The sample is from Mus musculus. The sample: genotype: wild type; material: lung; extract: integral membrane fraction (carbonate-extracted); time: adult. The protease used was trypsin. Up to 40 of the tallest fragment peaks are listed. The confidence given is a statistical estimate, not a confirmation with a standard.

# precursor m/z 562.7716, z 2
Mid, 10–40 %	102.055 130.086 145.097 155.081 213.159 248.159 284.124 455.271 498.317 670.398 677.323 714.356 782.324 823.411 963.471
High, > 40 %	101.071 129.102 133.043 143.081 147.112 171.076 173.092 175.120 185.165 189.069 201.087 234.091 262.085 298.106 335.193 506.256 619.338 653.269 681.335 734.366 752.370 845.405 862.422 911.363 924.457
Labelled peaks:
y1+	147.112
y2+	298.106
y5+	681.335
y6+	752.370
y7+	823.411
y8+	924.457
b2+	201.087
b7+	714.356
y1-H2O+	129.102
y1-NH3+	130.086
b3-H2O+	284.124
a2+	173.092
internal ANRI	455.271
imm. E	102.055
Sequence: AETAANRIC[+47.9847]K - 0.90
Elemental formula: C43H77N15O18S
Calculated mass: 1123.5292 Da
Share of listed intensity explained: 34%